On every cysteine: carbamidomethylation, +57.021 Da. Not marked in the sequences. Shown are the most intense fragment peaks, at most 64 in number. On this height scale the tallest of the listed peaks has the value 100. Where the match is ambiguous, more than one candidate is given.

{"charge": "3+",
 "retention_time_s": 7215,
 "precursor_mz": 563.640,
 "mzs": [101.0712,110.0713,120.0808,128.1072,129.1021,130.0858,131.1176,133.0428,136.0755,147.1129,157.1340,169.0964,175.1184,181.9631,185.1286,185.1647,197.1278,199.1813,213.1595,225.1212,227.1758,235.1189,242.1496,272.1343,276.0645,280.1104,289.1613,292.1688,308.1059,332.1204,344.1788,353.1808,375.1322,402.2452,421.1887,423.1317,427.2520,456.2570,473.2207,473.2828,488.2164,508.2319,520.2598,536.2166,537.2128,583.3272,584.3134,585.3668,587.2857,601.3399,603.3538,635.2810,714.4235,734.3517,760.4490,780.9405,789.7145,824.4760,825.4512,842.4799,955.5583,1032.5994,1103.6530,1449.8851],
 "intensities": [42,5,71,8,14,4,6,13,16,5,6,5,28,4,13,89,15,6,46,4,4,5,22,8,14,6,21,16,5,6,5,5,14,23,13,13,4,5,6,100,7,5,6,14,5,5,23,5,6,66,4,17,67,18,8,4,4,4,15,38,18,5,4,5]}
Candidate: LVVDCFLQLQALNR
Match confidence: firm
Other candidates: n/a
Calculated monoisotopic mass: 1687.9080 Da
Bond coverage: 11 of 13
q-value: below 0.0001
Observed mass: 1687.898 Da
Order taken from the database: L1-V2, V3-D4
Fragment ions:
101.0712 immonium Q
120.0808 immonium F
133.0428 immonium C(cam)
157.1340 internal AL-CO
175.1184 y1
185.1286 internal AL
185.1647 a2
213.1595 b2
242.1496 internal LQ
272.1343 y2-NH3
276.0645 internal DC
280.1104 internal CF-CO
289.1613 y2
308.1059 internal CF
375.1322 internal VDC
402.2452 y3
421.1887 internal CFL
423.1317 internal DCF
427.2520 b4
456.2570 y4-NH3
473.2828 y4
536.2166 internal DCFL
584.3134 y5-NH3
587.2857 b5
601.3399 y5
714.4235 y6
734.3517 b6
825.4512 y7-NH3
842.4799 y7
955.5583 y8

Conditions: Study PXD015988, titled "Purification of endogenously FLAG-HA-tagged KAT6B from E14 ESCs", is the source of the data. The origin of the sample is Mus musculus. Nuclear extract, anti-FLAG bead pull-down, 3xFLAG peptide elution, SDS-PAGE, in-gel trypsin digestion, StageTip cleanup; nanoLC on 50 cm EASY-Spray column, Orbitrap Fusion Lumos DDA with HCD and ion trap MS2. The proteins were cleaved with trypsin. Measured on Orbitrap Fusion Lumos (HCD).